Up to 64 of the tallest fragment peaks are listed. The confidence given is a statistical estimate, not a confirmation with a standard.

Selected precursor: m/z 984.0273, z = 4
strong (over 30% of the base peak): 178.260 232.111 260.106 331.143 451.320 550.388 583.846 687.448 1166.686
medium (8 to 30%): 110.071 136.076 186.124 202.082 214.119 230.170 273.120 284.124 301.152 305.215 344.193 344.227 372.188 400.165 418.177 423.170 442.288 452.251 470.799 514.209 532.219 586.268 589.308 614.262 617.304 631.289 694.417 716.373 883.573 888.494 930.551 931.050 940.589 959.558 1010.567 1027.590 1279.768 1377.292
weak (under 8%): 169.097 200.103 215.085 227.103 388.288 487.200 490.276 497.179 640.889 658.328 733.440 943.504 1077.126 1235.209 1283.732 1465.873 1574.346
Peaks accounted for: [(451.320, "y1"), (550.388, "y2"), (687.448, "y3"), (344.227, "y3(2+)"), (883.573, "y5"), (442.288, "y5(2+)"), (940.589, "y6"), (470.799, "y6(2+)"), (1166.686, "y8"), (583.846, "y8(2+)"), (1279.768, "y9"), (1465.873, "y11"), (733.440, "y11(2+)"), (930.551, "y15(2+)"), (1027.590, "y17(2+)"), (1077.126, "y18(2+)"), (1283.732, "y22(2+)"), (260.106, "b2"), (331.143, "b3"), (418.177, "b4"), (532.219, "b5"), (631.289, "b6"), (400.165, "b4-18"), (514.209, "b5-18"), (614.262, "b6-17"), (232.111, "a2"), (186.124, "internal NV-28"), (200.103, "internal AQ"), (202.082, "internal SN"), (214.119, "internal NV"), (227.103, "internal PE"), (273.120, "internal ASN"), (284.124, "internal PEG"), (301.152, "internal SNV"), (372.188, "internal VASN"), (423.170, "internal YGMA"), (617.304, "internal PEGPVH"), (110.071, "Imm-H"), (136.076, "Imm-Y"), (305.215, "intact tag"), (931.050, "y15(2+) iso1")]
Likeliest peptide: C[+57.0215]VASNVYGMAQSVVNLSVHGPPTVSVLPEGPVHVK[+304.2071]
Certainty: secure, 99%
PTMs: carbamidomethylation on C1 and a TMTpro tag on K35
Mass error: +4.8 ppm
Intensity explained: 78%
Backbone bonds with an ion: 17 of 34
Residues whose order the peaks leave open: C1-V2, Y7-V13, V14-S17, H19-G20, P21-V24, S25-V26, P28-E29, P31-V32

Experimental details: Origin (species): Mus musculus. Conditions of this sample: material: heart. The protein sample was treated with trypsin for digestion. Instrument: Orbitrap Fusion Lumos; fragmentation: HCD.